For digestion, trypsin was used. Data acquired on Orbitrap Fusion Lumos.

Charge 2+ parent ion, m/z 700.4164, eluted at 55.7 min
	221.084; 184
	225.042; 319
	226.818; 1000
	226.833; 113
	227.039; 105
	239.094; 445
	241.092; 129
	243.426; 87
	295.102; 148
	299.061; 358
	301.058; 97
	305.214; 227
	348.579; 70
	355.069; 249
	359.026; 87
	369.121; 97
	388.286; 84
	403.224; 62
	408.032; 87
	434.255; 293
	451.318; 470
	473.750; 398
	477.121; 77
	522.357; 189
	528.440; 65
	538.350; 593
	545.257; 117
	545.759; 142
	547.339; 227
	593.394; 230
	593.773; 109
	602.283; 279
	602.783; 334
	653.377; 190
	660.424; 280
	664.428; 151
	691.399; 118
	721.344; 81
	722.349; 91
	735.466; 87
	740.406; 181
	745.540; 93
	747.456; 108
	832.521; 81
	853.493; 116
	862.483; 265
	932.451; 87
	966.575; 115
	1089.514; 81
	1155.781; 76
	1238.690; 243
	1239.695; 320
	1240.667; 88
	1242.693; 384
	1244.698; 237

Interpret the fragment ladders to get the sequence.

The precursor appears at m/z 700.4164 with charge 2+; its neutral mass is 1398.818 Da.

y series, C-terminal end first, starting from the mass of water plus a proton (19.018):
y1 451.318: +432.300 = K(+304.21)
y2 538.350: +87.032 = S
y3 653.377: +115.027 = perhaps D
y4 740.406: +87.029 = S
y5 853.493: +113.087 = L/I
y6 966.575: +113.082 = L/I
Between the last y ion and the whole peptide (MH+): 433.25 = E with the terminal +304.21

Reading the b ions from the N-terminus, with a proton (1.007) as the start:
b1 434.255: +433.248 = E with the terminal +304.21
b2 547.339: +113.084 = L/I
b3 660.424: +113.085 = L/I
b4 747.456: +87.032 = S
b5 862.483: +115.027 = perhaps D
Remainder from the last b ion to MH+ minus water: 519.33 = maybe K(+304.21) + S; order not shown

Result: (tmtpro)-ELLS<115.027>SK(tmtpro), incomplete where a mass is shown. Any L could be I.

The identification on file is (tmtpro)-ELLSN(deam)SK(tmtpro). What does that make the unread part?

115.027 Da is N(deam), whose residues add up to 115.027.
Calculated mass 1398.822 Da; observed 1398.818 Da.

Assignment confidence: 0.99
Fragment ions: 305.214: tag ion, 434.255: b1, 451.318: y1, 538.350: y2, 547.339: b2, 653.377: y3, 660.424: b3, 740.406: y4, 747.456: b4, 853.493: y5, 862.483: b5, 966.575: y6